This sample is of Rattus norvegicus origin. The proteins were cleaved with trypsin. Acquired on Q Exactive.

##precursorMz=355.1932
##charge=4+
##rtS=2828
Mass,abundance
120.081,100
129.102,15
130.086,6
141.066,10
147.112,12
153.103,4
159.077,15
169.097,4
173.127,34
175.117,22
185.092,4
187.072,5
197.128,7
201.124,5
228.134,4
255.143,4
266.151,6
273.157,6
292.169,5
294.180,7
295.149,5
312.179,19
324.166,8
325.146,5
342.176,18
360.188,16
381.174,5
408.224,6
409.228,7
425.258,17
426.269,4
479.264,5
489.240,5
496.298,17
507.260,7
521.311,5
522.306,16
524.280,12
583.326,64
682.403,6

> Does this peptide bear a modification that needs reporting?
Nope.

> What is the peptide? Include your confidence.
KGSSFQTVSALHR, probability 0.99

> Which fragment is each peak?
imm(F) at 120.081, SA-H2O internal at 141.066, SA internal at 159.077, b2-NH3 at 169.097, TV-CO internal at 173.127, y1 at 175.117, TV internal at 201.124, y6^3+ at 228.134, b3-H2O at 255.143, b3 at 273.157, y5^2+ at 292.169, y2-NH3 at 295.149, y2 at 312.179, b4-H2O at 342.176, b4 at 360.188, y3 at 425.258, y4-NH3 at 479.264, b5-H2O at 489.240, y4 at 496.298, b5 at 507.260, y5 at 583.326, y6 at 682.403

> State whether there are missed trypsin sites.
Yes; the enzyme missed 1, after K1.